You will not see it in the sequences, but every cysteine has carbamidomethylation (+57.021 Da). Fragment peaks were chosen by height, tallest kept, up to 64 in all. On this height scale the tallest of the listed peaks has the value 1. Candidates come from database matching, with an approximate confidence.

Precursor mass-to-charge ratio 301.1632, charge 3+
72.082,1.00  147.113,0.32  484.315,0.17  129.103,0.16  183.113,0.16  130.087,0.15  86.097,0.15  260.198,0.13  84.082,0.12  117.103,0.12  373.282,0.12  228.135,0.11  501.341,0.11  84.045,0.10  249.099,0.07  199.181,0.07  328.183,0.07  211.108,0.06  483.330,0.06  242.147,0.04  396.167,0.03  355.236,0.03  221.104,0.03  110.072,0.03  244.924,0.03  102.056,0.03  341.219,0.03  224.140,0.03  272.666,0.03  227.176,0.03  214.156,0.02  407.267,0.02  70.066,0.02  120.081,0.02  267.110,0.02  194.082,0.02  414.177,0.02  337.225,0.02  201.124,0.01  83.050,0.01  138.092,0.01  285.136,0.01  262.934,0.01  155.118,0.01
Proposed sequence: EVEHFLK (prob. 99%)
Modifications: none
Formula: C42H64N10O12
Error: -3.0 ppm
Intensity explained: 67%
Cleavages seen: 4 of 6
Order not shown by the fragments: E1-E3
Explained peaks: 72.082 is immonium V; 147.113 is y1; 129.103 is y1-H2O; 130.087 is y1-NH3; 86.097 is immonium L/I; 260.198 is y2; 84.082 is immonium K-NH3; 84.045 is immonium E-H2O; 249.099 is int. EH-H2O; 328.183 is y5-H2O^2+; 211.108 is b2-H2O; 396.167 is int. EHF-H2O; 110.072 is immonium H; 102.056 is a1; 272.666 is y4^2+; 407.267 is y3; 120.081 is immonium F; 267.110 is int. EH; 414.177 is int. EHF; 201.124 is a2; 285.136 is int. HF

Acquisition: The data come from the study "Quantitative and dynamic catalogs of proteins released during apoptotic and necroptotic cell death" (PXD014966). In terms of species, the sample is from Homo sapiens. Experimental condition: treatment: vehicle (DMSO); time: 7 h; method: label-free. Proteins were proteolysed with trypsin. The peptide ions were fragmented by HCD.